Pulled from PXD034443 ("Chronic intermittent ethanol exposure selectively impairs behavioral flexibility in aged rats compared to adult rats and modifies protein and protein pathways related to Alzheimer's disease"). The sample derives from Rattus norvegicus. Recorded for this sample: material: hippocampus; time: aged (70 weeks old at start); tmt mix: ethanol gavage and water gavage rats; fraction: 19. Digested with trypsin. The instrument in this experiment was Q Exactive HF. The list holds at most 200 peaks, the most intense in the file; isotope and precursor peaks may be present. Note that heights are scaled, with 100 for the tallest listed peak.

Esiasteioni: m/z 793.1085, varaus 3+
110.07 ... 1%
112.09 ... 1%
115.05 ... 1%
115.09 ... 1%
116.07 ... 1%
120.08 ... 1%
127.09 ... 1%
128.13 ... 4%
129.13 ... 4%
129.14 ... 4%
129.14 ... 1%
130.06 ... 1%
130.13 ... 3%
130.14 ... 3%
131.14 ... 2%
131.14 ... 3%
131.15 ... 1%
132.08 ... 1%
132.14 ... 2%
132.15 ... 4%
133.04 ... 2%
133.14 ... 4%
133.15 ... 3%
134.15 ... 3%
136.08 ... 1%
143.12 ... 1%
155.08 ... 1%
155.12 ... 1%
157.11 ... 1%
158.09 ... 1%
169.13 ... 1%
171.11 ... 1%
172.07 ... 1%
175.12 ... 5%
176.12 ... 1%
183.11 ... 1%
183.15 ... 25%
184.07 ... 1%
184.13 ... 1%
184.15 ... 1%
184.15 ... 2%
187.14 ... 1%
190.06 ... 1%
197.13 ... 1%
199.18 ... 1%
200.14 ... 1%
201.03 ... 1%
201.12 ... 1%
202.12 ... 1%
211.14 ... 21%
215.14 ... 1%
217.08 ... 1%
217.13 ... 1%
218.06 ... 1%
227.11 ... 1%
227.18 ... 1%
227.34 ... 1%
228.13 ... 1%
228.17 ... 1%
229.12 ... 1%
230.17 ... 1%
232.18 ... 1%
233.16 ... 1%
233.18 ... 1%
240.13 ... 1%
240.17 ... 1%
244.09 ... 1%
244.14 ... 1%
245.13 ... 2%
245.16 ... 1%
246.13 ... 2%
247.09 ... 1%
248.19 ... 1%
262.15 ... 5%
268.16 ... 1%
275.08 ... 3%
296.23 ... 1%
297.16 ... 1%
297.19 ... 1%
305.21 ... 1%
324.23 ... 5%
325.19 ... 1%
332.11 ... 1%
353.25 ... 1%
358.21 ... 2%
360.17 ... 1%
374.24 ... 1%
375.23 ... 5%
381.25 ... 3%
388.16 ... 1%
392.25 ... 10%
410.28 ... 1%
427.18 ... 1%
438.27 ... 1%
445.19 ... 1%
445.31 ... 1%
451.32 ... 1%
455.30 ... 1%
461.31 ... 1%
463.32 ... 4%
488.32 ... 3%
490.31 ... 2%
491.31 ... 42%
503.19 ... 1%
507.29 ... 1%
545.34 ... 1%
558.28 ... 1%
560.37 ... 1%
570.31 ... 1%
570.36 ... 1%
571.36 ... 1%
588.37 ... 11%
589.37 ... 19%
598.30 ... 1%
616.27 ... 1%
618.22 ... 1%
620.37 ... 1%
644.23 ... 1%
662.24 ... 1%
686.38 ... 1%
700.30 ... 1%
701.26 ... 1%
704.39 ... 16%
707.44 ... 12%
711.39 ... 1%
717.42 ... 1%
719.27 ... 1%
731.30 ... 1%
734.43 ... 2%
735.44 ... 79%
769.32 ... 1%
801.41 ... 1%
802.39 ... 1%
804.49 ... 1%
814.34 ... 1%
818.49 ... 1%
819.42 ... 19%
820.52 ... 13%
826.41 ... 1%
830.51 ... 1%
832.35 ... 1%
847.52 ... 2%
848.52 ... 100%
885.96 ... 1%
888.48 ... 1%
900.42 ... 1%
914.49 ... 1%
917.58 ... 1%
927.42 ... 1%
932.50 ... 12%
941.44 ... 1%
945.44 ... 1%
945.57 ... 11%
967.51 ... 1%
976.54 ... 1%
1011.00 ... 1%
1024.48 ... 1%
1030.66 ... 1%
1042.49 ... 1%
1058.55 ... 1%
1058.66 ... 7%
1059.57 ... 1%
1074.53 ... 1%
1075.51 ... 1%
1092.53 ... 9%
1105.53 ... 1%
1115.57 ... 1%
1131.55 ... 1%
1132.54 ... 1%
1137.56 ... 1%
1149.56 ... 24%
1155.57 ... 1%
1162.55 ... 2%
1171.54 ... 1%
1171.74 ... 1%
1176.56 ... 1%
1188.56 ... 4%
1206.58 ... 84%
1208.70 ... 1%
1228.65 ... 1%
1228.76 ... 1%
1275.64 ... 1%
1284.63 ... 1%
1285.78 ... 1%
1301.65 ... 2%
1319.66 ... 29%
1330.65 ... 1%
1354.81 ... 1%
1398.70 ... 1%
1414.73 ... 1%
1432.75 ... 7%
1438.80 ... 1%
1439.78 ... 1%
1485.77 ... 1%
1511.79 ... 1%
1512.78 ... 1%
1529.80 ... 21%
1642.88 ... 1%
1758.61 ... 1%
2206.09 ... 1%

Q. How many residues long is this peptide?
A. Length: 19 residues.

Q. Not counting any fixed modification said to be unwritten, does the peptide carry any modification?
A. Yes. What should be reported: a TMTpro tag on the N-terminus and carbamidomethylation on C11.

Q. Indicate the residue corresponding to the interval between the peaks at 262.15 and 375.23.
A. For a gap of 113.08, the match is leucine or isoleucine (L/I), with residue mass 113.08.

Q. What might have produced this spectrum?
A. {"(+304.21)-SVPFLPLLGGC(+57.02)IDDTILSR": 0.99}

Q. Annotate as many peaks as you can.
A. 112.09 (Imm-R-NH3) | 115.05 (int GG) | 120.08 (Imm-F) | 128.13 (reporter) | 129.13 (reporter) | 129.14 (reporter) | 129.14 (reporter) | 130.13 (reporter) | 130.14 (reporter) | 131.14 (reporter) | 131.14 (reporter) | 131.15 (reporter) | 132.14 (reporter) | 132.15 (reporter) | 133.04 (Imm-C(cam)) | 133.14 (reporter) | 133.15 (reporter) | 134.15 (reporter) | 143.12 (int LG-CO) | 157.11 (y1-H2O) | 158.09 (y1-NH3) | 169.13 (int VP-CO) | 171.11 (int LG) | 175.12 (y1) | 176.12 (y1 M+1) | 183.11 (int LS-H2O) | 183.15 (int LP-CO) | 187.14 (int TI-CO) | 190.06 (int GC(+57.02)-CO) | 197.13 (int VP) | 199.18 (int LL-CO) | 201.12 (int LS) | 211.14 (int LP) | 215.14 (int TI) | 217.08 (int DT) | 217.13 (int PF-CO) | 218.06 (int GC(+57.02)) | 227.18 (int LL) | 228.13 (int LGG) | 229.12 (int ID) | 244.14 (y2-H2O) | 245.13 (int PF) | 262.15 (y2) | 275.08 (int GGC(+57.02)) | 305.21 (tag ion) | 324.23 (int LPL) | 332.11 (int DDT) | 358.21 (y3-NH3) | 375.23 (y3) | 381.25 (int PLLG) | 388.16 (int LGGC(+57.02)) | 392.25 (b1) | 438.27 (int PLLGG) | 445.19 (int IDDT) | 463.32 (a2) | 488.32 (y4) | 491.31 (b2) | 560.37 (a3) | 570.36 (b3-H2O) | 571.36 (y5-H2O) | 588.37 (b3) | 589.37 (y5) | 598.30 (int PLLGGC(+57.02)) | 686.38 (y6-H2O) | 704.39 (y6) | 707.44 (a4) | 717.42 (b4-H2O) | 735.44 (b4) | 801.41 (y7-H2O) | 802.39 (y7-NH3) | 819.42 (y7) | 820.52 (a5) | 830.51 (b5-H2O) | 848.52 (b5) | 914.49 (y8-H2O) | 917.58 (a6) | 932.50 (y8) | 945.57 (b6) | 1030.66 (a7) | 1058.66 (b7) | 1074.53 (y9-H2O) | 1075.51 (y9-NH3) | 1092.53 (y9) | 1131.55 (y10-H2O) | 1132.54 (y10-NH3) | 1149.56 (y10) | 1171.74 (b8) | 1188.56 (y11-H2O) | 1206.58 (y11) | 1228.76 (b9) | 1285.78 (b10) | 1301.65 (y12-H2O) | 1319.66 (y12) | 1414.73 (y13-H2O) | 1432.75 (y13) | 1511.79 (y14-H2O) | 1512.78 (y14-NH3) | 1529.80 (y14) | 1642.88 (y15)

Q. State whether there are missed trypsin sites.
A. Zero missed sites.

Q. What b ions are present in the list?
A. b1, b2, b3, b4, b5, b6, b7, b8, b9 and b10.

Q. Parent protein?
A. Large ribosomal subunit protein uL10m (Mrpl10, P0C2C4), residues 171 to 189; it is shared, with other genes numbering 1.